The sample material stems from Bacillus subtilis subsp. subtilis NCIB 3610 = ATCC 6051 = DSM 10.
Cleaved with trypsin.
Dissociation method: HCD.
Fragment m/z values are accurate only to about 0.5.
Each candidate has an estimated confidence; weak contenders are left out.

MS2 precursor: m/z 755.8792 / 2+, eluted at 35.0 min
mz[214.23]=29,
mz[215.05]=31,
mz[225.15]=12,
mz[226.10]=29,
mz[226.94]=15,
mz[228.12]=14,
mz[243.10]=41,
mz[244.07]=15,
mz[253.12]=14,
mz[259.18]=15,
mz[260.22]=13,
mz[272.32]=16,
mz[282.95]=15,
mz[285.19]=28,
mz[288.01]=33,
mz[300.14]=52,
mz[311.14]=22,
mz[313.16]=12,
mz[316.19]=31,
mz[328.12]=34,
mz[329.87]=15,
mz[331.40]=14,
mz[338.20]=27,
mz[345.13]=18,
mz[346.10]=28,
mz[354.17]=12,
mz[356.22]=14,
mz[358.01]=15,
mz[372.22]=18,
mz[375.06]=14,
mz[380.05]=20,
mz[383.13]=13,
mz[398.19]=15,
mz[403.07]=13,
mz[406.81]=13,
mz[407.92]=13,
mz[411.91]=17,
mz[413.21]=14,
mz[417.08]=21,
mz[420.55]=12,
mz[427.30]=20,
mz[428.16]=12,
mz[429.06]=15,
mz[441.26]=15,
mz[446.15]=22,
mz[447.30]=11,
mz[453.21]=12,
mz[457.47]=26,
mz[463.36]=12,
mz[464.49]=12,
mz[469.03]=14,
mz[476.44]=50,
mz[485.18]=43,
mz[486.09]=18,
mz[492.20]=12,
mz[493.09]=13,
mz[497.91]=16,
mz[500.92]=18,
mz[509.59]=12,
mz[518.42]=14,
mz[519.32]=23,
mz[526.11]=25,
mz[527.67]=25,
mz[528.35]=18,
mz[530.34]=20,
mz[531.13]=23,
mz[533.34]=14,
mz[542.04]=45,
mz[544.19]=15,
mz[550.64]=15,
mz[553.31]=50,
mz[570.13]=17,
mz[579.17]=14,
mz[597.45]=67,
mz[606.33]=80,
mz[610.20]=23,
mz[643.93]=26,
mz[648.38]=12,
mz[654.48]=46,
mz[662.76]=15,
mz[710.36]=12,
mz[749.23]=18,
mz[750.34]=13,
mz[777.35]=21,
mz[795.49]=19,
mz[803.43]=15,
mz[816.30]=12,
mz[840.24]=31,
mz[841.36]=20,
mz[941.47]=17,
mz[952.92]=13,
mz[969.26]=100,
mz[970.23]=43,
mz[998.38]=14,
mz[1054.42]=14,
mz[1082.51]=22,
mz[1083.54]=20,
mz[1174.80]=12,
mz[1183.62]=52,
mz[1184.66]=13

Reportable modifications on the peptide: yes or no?
Modifications to report: none.

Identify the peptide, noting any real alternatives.
GRNPQTGEEIEIPA [very strong]

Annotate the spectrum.
b2 (214.23), y3 or a3 (300.14), b3-NH3 (311.14), b3 (328.12), y4 (429.06), b9++ (485.18), y5 or b10++ (542.04), b5 (553.31), b11++ (606.33), b6 (654.48), b8 (840.24), b8 13C (841.36), b9 (969.26), b9 13C (970.23), b10 (1082.51), y11 (1183.62), y11 13C (1184.66)